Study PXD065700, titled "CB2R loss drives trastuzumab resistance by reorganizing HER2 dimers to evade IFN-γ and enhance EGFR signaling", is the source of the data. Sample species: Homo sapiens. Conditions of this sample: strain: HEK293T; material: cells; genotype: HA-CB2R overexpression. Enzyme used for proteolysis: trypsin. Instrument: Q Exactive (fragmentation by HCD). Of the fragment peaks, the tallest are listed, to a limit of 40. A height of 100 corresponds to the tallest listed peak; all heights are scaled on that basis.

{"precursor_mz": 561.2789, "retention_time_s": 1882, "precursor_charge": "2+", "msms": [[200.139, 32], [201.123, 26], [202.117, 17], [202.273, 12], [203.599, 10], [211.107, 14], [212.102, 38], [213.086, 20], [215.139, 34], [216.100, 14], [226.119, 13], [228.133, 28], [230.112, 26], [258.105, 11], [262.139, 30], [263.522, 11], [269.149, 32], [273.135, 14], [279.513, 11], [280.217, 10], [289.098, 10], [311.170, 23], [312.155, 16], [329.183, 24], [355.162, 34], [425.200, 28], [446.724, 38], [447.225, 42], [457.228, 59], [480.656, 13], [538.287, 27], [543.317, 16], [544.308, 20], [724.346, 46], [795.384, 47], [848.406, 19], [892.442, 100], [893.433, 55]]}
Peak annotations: y2 +DK at 262.139, y3 +Y at 425.200, y4 +L at 538.287, y6 +GE at 724.346, y7 +A at 795.384, y8 +P at 892.442, y8(2+) at 446.724, b2 +QT at 230.112, b2-H2O at 212.102, b2-NH3 at 213.086, a2 at 202.117, int. PAG at 226.119, int. AGE at 258.105, int. PAGE at 355.162, y8(2+) M+1 at 447.225
Assignment: QTPAGELYDK
Confidence: almost certain
Monoisotopic mass: 1120.5401 Da | Intensity explained: 51% | Protein's organism: Homo sapiens | Precursor neutral mass: 1120.543 Da | Specificity: one end was not made by the enzyme